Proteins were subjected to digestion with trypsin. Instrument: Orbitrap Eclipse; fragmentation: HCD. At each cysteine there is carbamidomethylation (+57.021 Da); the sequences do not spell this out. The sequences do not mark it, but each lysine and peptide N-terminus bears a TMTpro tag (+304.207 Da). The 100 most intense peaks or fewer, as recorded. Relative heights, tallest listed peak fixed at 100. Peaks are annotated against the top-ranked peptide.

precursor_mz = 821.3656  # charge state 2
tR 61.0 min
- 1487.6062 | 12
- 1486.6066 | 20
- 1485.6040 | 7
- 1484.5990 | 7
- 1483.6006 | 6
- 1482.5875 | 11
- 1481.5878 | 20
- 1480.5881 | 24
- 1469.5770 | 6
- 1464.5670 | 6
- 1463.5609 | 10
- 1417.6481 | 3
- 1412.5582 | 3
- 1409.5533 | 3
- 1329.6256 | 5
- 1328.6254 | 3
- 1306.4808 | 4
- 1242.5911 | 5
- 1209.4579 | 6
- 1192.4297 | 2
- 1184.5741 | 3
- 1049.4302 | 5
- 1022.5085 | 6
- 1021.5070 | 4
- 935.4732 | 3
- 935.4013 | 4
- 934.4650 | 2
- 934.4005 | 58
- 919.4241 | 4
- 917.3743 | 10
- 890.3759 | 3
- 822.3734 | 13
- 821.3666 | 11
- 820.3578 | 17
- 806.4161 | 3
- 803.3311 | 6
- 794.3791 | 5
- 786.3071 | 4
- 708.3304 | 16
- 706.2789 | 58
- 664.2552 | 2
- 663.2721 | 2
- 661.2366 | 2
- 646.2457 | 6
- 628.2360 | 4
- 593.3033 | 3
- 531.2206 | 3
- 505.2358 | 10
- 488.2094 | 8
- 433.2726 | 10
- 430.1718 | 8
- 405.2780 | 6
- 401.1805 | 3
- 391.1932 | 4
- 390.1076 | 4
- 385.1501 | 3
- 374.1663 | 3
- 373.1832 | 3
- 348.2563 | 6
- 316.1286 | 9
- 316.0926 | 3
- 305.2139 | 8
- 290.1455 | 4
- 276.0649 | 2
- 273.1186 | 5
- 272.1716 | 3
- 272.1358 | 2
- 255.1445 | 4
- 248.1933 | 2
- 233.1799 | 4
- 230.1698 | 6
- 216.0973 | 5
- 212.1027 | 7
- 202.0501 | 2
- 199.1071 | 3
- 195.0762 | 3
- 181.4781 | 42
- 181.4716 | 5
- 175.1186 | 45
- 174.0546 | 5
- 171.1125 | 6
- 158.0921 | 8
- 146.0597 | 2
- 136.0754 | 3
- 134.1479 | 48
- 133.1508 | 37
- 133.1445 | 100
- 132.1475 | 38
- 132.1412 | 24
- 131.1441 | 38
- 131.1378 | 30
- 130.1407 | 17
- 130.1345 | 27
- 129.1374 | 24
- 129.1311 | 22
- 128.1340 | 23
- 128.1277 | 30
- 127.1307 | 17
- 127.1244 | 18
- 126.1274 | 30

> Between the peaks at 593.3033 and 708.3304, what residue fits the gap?
Spacing 115.0271 -> aspartate (D), residue mass 115.0269.

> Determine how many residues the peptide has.
The peptide is 10 residues long.

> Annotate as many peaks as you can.
126.1274 reporter ion
127.1244 reporter ion
127.1307 reporter ion
128.1277 reporter ion
128.1340 reporter ion
129.1311 reporter ion
129.1374 reporter ion
130.1345 reporter ion
130.1407 reporter ion
131.1378 reporter ion
131.1441 reporter ion
132.1412 reporter ion
132.1475 reporter ion
133.1445 reporter ion
133.1508 reporter ion
134.1479 reporter ion
158.0921 y1-NH3
175.1186 y1
212.1027 int. NP
216.0973 int. NT
272.1358 y2-H2O
273.1186 y2-NH3
276.0649 int. CD
290.1455 y2
305.2139 cleaved tag
316.1286 int. PW(diox)
373.1832 y3-H2O
374.1663 y3-NH3
390.1076 int. CDN
391.1932 y3
405.2780 a1
430.1718 int. NPW(diox)
433.2726 b1
488.2094 y4-NH3
505.2358 y4
531.2206 int. PW(diox)NT
593.3033 b2
646.2457 int. PW(diox)NTD
706.2789 y5-NH3
708.3304 b3
803.3311 y6-NH3
821.3666 parent++
917.3743 y7-NH3
919.4241 b5
934.4005 y7
935.4013 y7 13C
1049.4302 y8
1192.4297 y9-NH3
1209.4579 y9

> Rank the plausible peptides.
QCDNPW(diox)NTDR - 90%

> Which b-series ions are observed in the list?
b1, b2, b3 and b5.

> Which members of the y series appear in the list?
y1, y2, y3, y4, y7, y8 and y9.